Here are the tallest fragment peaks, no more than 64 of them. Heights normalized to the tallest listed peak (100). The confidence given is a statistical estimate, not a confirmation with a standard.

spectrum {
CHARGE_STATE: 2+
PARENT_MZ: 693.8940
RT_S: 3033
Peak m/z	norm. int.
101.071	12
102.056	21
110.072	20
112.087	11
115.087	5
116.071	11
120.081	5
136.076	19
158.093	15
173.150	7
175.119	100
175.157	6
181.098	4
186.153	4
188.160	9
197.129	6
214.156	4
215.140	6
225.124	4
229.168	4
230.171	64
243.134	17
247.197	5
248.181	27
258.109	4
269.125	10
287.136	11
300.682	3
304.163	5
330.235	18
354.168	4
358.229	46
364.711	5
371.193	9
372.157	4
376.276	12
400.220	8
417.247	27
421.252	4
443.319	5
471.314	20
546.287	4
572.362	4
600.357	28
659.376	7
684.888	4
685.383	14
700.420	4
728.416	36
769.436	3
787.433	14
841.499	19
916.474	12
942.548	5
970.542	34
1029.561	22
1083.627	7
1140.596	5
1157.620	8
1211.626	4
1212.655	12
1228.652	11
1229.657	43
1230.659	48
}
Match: [+229.1629]-QLEQLELER
Estimated confidence: confident, 99%
Mods: a TMT 6/10/11-plex tag on the N-terminus; Molecular formula: C57[13C]4H104N15[15N]O20; Calculated monoisotopic mass: 1385.7717 Da; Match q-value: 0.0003; Source protein: Switch-associated protein 70 (SWAP70, A0A669F2L2); Protein positions: 487-495; Precursor neutral mass: 1385.773 Da
Marked peaks: 175.119 = y1, 230.171 = tag ion, 358.229 = b1, 728.416 = b4, 970.542 = b6, 600.357 = b3, 417.247 = y3, 1029.561 = y8, 102.056 = immonium E, 471.314 = b2, 841.499 = b5, 330.235 = a1, 243.134 = internal LE, 158.093 = y1-NH3, 685.383 = precursor-NH3²⁺, 787.433 = y6, 916.474 = y7, 101.071 = immonium Q, 287.136 = y2-NH3, 112.087 = immonium R-NH3, 371.193 = internal LEQ, 400.220 = y3-NH3, 1083.627 = b7, 659.376 = y5, 215.140 = internal LE-CO, 304.163 = y2, 942.548 = a6, 443.319 = a2, 684.888 = precursor-H2O²⁺, 546.287 = y4, 225.124 = internal LE-H2O, 572.362 = a3, 258.109 = internal EQ, 700.420 = a4

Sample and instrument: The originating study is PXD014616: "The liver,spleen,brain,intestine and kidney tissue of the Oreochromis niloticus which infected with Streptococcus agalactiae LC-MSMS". The sample analysed here came from Oreochromis niloticus niloticus. Nile tilapia were infected with a virulent Streptococcus agalactiae strain (HN016) or its attenuated passage-derived strain (YM001), alongside uninfected controls, to study how the pathogen causes acute meningitis. Host tissues were analysed by TMT-labelled quantitative proteomics with high-pH peptide fractionation. Sample details: fraction: 5. Peptides were produced with trypsin as the protease. The peptide ions were fragmented by HCD; the mass spectrometer was Q Exactive.